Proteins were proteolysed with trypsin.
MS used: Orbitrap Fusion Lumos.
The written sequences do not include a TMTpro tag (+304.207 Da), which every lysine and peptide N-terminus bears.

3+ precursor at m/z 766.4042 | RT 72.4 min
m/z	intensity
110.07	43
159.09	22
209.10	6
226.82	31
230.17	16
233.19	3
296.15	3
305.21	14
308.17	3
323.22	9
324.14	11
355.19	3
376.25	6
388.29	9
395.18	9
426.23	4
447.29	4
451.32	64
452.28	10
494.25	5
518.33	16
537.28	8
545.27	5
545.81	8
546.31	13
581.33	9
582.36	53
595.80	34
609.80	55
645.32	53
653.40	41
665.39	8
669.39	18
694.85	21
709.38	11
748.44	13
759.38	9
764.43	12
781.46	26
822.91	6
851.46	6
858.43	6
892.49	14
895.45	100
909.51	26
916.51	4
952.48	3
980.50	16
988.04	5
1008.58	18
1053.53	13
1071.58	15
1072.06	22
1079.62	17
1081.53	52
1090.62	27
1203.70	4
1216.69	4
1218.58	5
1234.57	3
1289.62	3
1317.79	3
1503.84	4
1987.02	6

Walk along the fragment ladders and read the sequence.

Precursor: m/z 766.4042; charge: 3+; neutral mass: 2296.191 Da.

y series | from C-terminus | start H2O + H+ (19.018):
y1 451.32: +432.30 = K(+304.21)
y2 582.36: +131.04 = M
y3 653.40: +71.04 = A
y4 781.46: +128.06 = Q
y5 909.51: +128.05 = Q
y6 1008.58: +99.07 = V
y7 1079.62: +71.04 = A
y8 1216.69: +137.07 = H
Beyond the last y ion, up to the whole peptide (MH+): 1080.51 = an unassigned stretch

The b-ion series, read from the N-terminus, with a start of 1.007 (one proton):
b1 452.28: +451.27 = F with the terminal +304.21
b2 581.33: +129.05 = E
b3 709.38: +128.05 = Q
b? 895.45: +186.07 = perhaps W, or A + D, or E + G (order unknown)
b? 1081.53: +186.08 = W
b? 1218.58: +137.05 = H
b? 1289.62: +71.04 = A

Result: FEQ{186.07}WHAVQQAMK, incomplete where a mass is shown.

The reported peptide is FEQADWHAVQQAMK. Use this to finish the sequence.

The gap of 186.07 is AD, calculated 186.064.
Whole peptide: calculated 2296.192 Da, measured 2296.191.

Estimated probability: 0.99
Identified fragments: y1 (451.32); y2 (582.36); y3 (653.40); y4 (781.46); y5 (909.51); y6 (1008.58); y7 (1079.62); y8 (1216.69); b1 (452.28); b2 (581.33); b3 (709.38); b5 (895.45); b6 (1081.53); b7 (1218.58); b7²⁺ (609.80); b8 (1289.62); b8²⁺ (645.32); b9²⁺ (694.85); b11²⁺ (822.91); b12²⁺ (858.43); y4-NH3 (764.43); y5-NH3 (892.49); a6 (1053.53); int HA (209.10); int WH-CO (296.15); int HAV (308.17); int WH (324.14); int WHA (395.18); int WHAV (494.25); H immonium (110.07); W immonium (159.09); intact tag (305.21)